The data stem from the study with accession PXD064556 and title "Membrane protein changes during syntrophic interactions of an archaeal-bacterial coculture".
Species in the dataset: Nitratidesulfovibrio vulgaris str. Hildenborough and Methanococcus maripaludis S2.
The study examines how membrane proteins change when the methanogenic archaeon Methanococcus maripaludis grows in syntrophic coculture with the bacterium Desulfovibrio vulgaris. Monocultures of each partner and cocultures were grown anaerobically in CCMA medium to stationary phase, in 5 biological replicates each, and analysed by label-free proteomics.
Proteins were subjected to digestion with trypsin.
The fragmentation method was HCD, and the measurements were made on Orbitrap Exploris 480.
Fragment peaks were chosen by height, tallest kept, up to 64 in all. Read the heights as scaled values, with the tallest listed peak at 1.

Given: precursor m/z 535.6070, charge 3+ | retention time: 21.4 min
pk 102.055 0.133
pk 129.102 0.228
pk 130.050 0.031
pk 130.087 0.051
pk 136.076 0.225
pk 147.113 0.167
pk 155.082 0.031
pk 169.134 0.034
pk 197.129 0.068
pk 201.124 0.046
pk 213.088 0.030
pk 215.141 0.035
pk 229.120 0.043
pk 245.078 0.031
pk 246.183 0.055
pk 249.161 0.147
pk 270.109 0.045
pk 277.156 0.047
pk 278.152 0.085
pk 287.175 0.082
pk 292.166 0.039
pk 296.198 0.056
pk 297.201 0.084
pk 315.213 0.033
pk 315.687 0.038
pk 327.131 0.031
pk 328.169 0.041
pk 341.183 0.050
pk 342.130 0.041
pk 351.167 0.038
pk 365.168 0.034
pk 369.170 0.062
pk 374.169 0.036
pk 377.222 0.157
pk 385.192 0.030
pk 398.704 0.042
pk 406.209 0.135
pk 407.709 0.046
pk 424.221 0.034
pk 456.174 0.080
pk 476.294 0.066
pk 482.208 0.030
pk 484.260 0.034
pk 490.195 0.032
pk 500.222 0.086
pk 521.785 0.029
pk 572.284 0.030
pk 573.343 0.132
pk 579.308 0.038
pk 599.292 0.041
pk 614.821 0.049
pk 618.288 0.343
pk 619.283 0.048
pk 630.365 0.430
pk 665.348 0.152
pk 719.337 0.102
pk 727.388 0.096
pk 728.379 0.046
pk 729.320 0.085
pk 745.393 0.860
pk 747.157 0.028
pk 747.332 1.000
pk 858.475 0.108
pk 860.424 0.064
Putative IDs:
1. KYGGPDEIDGPVMVK (confidence 99%)
Chemical formula: C71H113N17O23S; Calculated mass: 1603.7916 Da; Error: +4.7 ppm; Bonds covered: 11 of 14; Source protein: 5-formaminoimidazole-4-carboxamide-1-(beta)-D-ribofuranosyl 5'-monophosphate synthetase (purP, Q6LXH8); Taxon: Methanococcus maripaludis; Measured neutral mass: 1603.799 Da; Order taken from the database: K1-Y2, P5-D6
Fragment annotation: y1+ (147.113) | y2+ (246.183) | y3+ (377.222) | y4+ (476.294) | y5+ (573.343) | y5++ (287.175) | y6+ (630.365) | y6++ (315.687) | y7+ (745.393) | y8+ (858.475) | b2+ (292.166) | b4+ (406.209) | b6+ (618.288) | b7+ (747.332) | b7++ (374.169) | b8+ (860.424) | y1-H2O+ (129.102) | y1-NH3+ (130.087) | y7-H2O+ (727.388) | b7-H2O+ (729.320) | b7-H2O++ (365.168) | a7+ (719.337) | int(GP) (155.082) | int(PV-CO) (169.134) | int(PV) (197.129) | int(ID-CO) (201.124) | int(PD) (213.088) | int(ID) (229.120) | int(DE) (245.078) | int(GPD) (270.109) | int(GGPD) (327.131) | int(PVM) (328.169) | int(PDE) (342.130) | int(GPVM) (385.192) | immonium E (102.055) | immonium Y (136.076)